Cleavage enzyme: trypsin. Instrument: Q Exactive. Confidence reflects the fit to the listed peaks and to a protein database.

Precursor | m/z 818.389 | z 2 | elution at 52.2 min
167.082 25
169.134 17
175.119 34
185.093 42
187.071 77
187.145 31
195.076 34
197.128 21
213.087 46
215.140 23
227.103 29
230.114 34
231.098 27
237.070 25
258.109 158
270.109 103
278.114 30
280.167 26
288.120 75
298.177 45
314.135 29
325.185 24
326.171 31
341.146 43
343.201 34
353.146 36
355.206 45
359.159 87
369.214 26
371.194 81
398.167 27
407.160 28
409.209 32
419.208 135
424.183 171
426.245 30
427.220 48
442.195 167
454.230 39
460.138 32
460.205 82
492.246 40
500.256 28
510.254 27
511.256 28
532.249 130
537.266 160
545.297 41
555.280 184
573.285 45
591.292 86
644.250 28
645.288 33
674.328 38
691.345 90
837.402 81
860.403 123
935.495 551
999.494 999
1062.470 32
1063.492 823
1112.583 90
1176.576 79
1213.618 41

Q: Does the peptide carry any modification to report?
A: Yes, report oxidation on M10 and oxidation on M14.

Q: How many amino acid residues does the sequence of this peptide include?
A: Number of residues: 15.

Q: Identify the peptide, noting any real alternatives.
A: AGETTLPEVM[+15.9949]TAPM[+15.9949]R (99%)

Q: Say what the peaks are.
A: 999.49 -> y9-CH4SO; 1063.49 -> y9; 555.28 -> b6-H2O; 442.20 -> b5-H2O; 258.11 -> b3; 419.21 -> y3; 532.25 -> y9++; 270.11 -> internal GET-H2O; 1112.58 -> y10-CH4SO; 359.16 -> b4; 591.29 -> y5; 460.21 -> b5; 837.40 -> y7; 1176.58 -> y10; 288.12 -> internal GET; 573.29 -> b6; 341.15 -> b4-H2O; 1213.62 -> y11-CH4SO; 545.30 -> a6; 674.33 -> y6-CH4SO; 175.12 -> y1; 230.11 -> a3; 645.29 -> internal PEVM[+15.9949]TA; 326.17 -> internal PEV; 426.25 -> y4-CH4SO

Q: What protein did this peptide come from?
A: RL4e, ribosomal protein 4e 60S large ribosomal subunit (RL4e, B8C239, Thalassiosira pseudonana), residues 17 to 31.

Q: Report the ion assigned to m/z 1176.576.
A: The identity of the m/z 1176.576 peak is y10: the last 10 residues (LPEVMTAPMR), charge 1+.

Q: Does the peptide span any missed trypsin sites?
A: Missed cleavages: none.

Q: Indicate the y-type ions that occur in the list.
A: y1, y3, y5, y7, y9 and y10.